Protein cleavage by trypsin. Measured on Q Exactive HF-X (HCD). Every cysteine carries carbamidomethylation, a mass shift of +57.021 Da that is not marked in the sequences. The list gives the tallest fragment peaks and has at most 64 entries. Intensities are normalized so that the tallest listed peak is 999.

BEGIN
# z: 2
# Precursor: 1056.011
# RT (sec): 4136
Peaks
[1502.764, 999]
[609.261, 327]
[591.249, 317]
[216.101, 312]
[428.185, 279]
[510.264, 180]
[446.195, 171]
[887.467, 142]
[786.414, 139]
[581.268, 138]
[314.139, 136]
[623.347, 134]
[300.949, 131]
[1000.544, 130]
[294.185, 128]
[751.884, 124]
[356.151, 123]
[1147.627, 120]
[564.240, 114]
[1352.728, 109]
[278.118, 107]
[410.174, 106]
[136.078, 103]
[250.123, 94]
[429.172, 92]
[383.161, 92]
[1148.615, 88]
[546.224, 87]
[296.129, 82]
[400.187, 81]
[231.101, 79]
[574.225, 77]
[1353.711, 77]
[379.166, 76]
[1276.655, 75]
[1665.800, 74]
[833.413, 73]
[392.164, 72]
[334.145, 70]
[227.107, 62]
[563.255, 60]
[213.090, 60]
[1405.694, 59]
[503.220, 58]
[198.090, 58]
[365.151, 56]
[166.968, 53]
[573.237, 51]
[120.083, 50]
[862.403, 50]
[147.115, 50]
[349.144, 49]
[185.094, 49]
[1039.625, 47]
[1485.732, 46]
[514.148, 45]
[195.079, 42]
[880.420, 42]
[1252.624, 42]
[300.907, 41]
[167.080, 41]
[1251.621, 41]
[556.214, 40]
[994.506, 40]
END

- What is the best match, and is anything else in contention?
  ETTNYPEEFLTYLSEFK
Confidence in the match: 0.99

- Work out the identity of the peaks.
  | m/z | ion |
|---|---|
| 120.083 | immonium F |
| 136.078 | immonium Y |
| 147.115 | y1 |
| 198.090 | internal-TN-18 |
| 213.090 | b2-18 |
| 216.101 | internal-TN |
| 227.107 | internal-PE |
| 231.101 | b2 |
| 250.123 | internal-NY-28 |
| 278.118 | internal-NY |
| 294.185 | y2 |
| 314.139 | b3-18 |
| 356.151 | internal-PEE |
| 379.166 | internal-TNY |
| 428.185 | b4-18 |
| 429.172 | b4-17 |
| 446.195 | b4 |
| 503.220 | internal-PEEF |
| 510.264 | y4 |
| 581.268 | a5 |
| 591.249 | b5-18 |
| 609.261 | b5 |
| 623.347 | y5 |
| 751.884 | y12^2 |
| 786.414 | y6 |
| 833.413 | y13^2 |
| 887.467 | y7 |
| 1000.544 | y8 |
| 1147.627 | y9 |
| 1276.655 | y10 |
| 1405.694 | y11 |
| 1485.732 | y12-17 |
| 1502.764 | y12 |